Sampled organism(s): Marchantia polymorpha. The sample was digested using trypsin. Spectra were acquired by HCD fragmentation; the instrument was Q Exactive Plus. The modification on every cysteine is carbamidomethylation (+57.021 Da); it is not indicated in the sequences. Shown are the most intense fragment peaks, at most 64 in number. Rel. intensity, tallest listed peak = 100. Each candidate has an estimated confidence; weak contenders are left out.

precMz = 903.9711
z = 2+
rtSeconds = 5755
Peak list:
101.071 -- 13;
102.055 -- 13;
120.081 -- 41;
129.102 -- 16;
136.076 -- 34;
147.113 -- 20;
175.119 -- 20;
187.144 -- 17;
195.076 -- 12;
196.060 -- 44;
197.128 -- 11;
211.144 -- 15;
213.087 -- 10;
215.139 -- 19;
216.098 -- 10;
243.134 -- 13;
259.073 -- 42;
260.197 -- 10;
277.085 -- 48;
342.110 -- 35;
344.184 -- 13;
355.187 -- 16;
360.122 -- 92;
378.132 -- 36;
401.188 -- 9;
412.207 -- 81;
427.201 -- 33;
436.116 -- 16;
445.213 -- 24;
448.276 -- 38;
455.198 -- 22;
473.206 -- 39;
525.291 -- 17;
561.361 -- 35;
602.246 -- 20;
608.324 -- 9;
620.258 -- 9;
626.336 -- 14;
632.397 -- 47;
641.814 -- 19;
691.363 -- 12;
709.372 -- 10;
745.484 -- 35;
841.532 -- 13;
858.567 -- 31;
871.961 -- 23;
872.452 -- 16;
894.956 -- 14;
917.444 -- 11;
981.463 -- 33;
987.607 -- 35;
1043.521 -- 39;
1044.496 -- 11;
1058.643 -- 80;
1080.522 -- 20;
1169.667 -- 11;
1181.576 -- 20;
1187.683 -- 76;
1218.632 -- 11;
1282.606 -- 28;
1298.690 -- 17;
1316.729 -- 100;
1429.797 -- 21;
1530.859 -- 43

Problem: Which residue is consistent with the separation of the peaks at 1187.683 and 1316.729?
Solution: Difference 129.046, in line with glutamate (E) (residue mass 129.043).

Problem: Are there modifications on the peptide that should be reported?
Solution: Yes. Present: oxidation on M2.

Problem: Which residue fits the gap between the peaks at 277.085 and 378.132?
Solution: The gap amounts to 101.047; the matching residue is threonine (T) at residue mass 101.048.

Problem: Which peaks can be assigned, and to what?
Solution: 147.113 [y1], 260.197 [y2], 448.276 [y4], 561.361 [y5], 632.397 [y6], 745.484 [y7], 858.567 [y8], 987.607 [y9], 1058.643 [y10], 1187.683 [y11], 1316.729 [y12], 1530.859 [y14], 277.085 [b2], 378.132 [b3], 620.258 [b5], 129.102 [y1-H2O], 841.532 [y8-NH3], 1169.667 [y11-H2O], 213.087 [b2-CH4SO], 259.073 [b2-H2O], 360.122 [b3-H2O], 473.206 [b4-H2O], 602.246 [b5-H2O], 102.055 [a1], 187.144 [internal TL-CO], 197.128 [internal TL-H2O], 215.139 [internal TL], 243.134 [internal LE], 344.184 [internal TLE]

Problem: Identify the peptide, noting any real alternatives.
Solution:
- EM[Oxidation]TLEEAELLALSTLK: secure

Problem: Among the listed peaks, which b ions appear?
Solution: b2, b3 and b5.

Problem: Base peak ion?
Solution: The signal at m/z 1316.729 corresponds to y12, namely the last 12 residues (EEAELLALSTLK), charge 1+.